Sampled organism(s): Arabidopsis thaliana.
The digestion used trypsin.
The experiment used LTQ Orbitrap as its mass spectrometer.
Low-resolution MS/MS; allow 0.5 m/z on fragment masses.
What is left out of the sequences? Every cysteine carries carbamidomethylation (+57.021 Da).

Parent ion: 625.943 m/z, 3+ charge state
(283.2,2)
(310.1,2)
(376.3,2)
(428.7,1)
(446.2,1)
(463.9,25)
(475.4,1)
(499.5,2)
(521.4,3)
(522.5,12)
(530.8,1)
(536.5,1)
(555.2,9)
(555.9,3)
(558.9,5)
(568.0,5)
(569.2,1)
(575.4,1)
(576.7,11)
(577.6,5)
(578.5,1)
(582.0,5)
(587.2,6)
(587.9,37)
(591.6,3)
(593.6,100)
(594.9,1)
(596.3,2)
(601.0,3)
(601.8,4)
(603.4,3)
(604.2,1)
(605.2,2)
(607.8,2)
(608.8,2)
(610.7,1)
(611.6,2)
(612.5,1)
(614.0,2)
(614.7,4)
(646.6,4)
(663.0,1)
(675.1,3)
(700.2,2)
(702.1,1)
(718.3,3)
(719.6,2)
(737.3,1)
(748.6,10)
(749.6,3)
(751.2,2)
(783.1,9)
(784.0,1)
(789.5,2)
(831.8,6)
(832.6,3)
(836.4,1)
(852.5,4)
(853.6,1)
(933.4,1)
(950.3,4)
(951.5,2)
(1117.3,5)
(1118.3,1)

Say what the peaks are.
mz,ion
376.3,y4
463.9,y9++
521.4,y10++
522.5,y15-H3PO4+++
555.2,y15+++
587.9,y16+++
593.6,prec-H3PO4+++
603.4,y6
604.2,y6 13C
646.6,y12++
718.3,y7
748.6,y14++
783.1,y15-H3PO4++
831.8,y15++
852.5,b8-H3PO4
853.6,b8-H3PO4 13C
950.3,b8
951.5,b8 13C

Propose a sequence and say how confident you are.
NVS[Phospho]GFHLDAHDQVSGGR
Conf.: high

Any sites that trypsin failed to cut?
None were missed.

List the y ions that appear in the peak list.
y4, y6, y7, y9, y10, y12, y14, y15 and y16.

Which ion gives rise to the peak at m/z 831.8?
Ion y15++ is the peak at m/z 831.8: the last 15 residues (SGFHLDAHDQVSGGR), charge 2+.

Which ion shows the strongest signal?
The m/z 593.6 peak is prec-H3PO4+++, meaning the whole peptide after loss of phosphoric acid.